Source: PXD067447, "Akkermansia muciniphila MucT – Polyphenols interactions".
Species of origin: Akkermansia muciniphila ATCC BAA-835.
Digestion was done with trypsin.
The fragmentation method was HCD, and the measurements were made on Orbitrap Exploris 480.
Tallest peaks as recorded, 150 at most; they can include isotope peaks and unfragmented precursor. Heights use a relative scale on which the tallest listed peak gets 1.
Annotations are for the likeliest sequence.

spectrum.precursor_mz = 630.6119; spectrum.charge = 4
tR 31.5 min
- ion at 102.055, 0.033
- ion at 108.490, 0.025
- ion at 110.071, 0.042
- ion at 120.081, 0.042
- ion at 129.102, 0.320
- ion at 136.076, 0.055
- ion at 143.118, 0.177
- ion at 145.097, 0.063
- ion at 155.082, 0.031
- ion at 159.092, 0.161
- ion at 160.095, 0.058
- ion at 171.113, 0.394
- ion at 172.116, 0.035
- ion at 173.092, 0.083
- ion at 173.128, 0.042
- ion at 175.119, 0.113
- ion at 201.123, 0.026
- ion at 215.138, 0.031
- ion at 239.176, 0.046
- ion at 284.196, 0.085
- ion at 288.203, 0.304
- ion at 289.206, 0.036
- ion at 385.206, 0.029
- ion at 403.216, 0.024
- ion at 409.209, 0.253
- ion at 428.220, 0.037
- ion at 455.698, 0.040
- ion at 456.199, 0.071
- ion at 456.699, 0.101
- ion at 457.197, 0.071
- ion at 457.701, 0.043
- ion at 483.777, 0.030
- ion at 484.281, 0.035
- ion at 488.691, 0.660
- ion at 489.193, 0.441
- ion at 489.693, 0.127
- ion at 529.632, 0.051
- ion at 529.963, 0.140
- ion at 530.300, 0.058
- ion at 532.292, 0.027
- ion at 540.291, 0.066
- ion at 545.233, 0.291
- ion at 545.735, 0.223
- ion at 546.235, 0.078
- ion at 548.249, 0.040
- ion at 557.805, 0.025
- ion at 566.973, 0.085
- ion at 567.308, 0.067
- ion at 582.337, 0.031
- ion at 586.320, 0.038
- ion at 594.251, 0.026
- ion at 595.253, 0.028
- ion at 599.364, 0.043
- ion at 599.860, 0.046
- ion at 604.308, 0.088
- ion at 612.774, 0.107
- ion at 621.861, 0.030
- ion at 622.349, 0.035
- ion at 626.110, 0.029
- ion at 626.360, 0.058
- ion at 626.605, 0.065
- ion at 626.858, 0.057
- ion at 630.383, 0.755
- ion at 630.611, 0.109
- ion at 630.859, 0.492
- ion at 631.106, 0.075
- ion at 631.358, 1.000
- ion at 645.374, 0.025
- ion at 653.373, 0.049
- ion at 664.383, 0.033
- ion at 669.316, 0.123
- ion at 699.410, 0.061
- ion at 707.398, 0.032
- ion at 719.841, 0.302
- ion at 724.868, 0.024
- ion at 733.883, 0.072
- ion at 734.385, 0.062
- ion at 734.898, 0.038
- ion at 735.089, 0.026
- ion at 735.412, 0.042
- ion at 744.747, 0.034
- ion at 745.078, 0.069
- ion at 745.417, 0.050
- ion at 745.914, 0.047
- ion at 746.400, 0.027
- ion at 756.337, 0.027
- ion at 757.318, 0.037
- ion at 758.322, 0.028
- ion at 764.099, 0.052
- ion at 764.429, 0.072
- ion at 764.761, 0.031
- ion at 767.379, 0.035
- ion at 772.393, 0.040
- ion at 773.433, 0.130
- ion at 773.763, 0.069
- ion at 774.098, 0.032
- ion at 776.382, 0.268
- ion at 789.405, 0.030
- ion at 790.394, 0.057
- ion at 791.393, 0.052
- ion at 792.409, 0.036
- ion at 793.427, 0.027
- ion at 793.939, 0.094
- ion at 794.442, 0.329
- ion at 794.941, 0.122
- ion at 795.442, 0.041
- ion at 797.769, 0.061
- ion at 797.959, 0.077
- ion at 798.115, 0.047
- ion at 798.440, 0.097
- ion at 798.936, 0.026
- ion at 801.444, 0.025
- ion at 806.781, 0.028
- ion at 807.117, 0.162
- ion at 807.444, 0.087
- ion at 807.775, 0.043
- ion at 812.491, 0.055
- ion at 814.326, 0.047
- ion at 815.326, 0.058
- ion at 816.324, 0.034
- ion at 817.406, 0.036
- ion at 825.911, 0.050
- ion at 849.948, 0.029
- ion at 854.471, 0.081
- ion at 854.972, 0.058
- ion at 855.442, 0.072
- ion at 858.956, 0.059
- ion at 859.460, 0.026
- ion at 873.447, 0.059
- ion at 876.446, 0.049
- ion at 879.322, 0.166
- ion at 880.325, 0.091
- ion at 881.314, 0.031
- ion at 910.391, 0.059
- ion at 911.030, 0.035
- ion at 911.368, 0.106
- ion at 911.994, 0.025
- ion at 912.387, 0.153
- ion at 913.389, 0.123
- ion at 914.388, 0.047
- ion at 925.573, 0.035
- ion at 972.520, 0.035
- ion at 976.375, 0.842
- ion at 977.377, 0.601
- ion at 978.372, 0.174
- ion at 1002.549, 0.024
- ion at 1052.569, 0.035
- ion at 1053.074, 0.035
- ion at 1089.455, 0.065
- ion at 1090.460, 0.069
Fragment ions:
* 175.119 = y1
* 288.203 = y2
* 540.291 = y4
* 653.373 = y5
* 483.777 = y8++
* 733.883 = y12++
* 532.292 = y13+++
* 854.471 = y14++
* 911.030 = y15++
* 645.374 = y16+++
* 707.398 = y18+++
* 745.078 = y19+++
* 764.099 = y20+++
* 797.769 = y21+++
* 586.320 = b6
* 699.410 = b7
* 812.491 = b8
* 925.573 = b9
* 744.747 = b20+++
* 724.868 = y12-H2O++
* 789.405 = y13-NH3++
* 626.110 = precursor-H2O++++
* 626.360 = precursor-NH3++++
* 630.611 = precursor++++
* 102.055 = imm E
* 110.071 = imm H
* 289.206 = y2 isotope
* 484.281 = y8++ isotope
* 626.605 = precursor-NH3++++ isotope
* 626.858 = precursor-NH3++++ 2nd isotope
* 734.385 = y12++ isotope
* 745.417 = y19+++ isotope
* 764.429 = y20+++ isotope
* 764.761 = y20+++ 2nd isotope
* 854.972 = y14++ isotope
Best candidate: KTGLADLIIKEELEGQKIHDIR [probable]
Modified residues: none | Molecular formula: C111H191N31O35 | Intensity explained: 13% | From protein: Cytidyltransferase-related domain protein (Amuc_1747, B2UMK9) | Location: 62-83 | Protein's organism: Akkermansia muciniphila